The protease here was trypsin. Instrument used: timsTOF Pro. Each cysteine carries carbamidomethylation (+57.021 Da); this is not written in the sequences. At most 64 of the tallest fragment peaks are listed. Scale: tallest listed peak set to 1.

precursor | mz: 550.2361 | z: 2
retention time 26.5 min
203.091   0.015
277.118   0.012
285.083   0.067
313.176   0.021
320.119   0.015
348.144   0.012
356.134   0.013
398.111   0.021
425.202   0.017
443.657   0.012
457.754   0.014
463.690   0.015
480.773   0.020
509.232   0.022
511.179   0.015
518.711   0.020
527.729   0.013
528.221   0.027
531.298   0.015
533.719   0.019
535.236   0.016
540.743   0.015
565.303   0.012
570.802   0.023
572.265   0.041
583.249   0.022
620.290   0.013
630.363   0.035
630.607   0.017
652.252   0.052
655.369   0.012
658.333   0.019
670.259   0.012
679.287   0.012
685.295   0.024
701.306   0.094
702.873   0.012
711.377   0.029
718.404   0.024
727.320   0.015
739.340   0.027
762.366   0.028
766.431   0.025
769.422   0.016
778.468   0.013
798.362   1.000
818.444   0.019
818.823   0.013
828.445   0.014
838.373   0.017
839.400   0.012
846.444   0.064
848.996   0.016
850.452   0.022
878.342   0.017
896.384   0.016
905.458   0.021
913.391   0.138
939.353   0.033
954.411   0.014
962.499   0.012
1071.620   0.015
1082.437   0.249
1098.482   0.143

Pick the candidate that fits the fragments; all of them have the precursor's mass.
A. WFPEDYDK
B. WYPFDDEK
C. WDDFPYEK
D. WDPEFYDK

The answer is D. The counts of b and y ions that match are 2 for A, 1 for B, 2 for C and 5 for D.

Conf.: 99%
Ion assignments: EF internal at 277.118, y_3 at 425.202, y_4 at 572.265, y_5 at 701.306, y_6 at 798.362, y_7 at 913.391